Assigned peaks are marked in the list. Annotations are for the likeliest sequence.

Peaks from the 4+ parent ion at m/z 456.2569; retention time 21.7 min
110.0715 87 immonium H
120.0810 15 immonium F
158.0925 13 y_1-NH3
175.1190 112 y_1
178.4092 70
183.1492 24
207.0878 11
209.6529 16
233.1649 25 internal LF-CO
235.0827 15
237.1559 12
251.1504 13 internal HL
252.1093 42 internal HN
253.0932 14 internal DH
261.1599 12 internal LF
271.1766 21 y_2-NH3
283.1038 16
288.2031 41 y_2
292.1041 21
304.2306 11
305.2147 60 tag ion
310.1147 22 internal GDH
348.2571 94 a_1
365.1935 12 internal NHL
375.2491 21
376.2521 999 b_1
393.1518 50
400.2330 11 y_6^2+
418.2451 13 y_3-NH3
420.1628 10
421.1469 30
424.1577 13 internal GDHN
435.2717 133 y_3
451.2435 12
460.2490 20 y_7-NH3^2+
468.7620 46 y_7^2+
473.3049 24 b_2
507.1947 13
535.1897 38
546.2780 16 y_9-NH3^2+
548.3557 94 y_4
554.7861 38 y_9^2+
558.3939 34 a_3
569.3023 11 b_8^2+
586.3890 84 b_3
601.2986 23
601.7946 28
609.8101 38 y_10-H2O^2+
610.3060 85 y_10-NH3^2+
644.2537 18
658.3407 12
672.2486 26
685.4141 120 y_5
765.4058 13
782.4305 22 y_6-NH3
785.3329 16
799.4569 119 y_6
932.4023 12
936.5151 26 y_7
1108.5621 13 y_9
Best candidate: [TMTpro]-APLQGDHNHLFIR
Chance of being right: 0.99
Lower-ranked matches: nothing close
Modifications: a TMTpro tag on the N-terminus
Elemental formula: C76[13C]7H129N23[15N]2O21
Theoretical neutral mass: 1820.9970 Da
Precursor mass error: +0.8 ppm
Bonds covered: 11 of 12
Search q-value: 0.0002
Source protein: RNA polymerase-associated protein LEO1 (LEO1, Q8WVC0)
Position in protein: 462-474
Taxon: Homo sapiens
Observed mass: 1820.998 Da

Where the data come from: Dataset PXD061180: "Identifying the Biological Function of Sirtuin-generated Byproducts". The sample was sourced from Homo sapiens. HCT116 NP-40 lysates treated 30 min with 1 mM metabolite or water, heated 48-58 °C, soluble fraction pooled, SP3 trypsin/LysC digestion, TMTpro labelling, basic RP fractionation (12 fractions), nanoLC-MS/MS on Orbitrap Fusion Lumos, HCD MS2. Experimental condition: strain: HCT116; material: cell lysate; extract: soluble fraction after 48-58 °C heat gradient; multiplexed treatments: water control, O-acetyl-ADP-ribose, ADP-ribose, nicotinamide, NAD, AMP (1 mM each). Digestion was done with trypsin. Note that the data were acquired on Orbitrap Fusion Lumos with HCD fragmentation.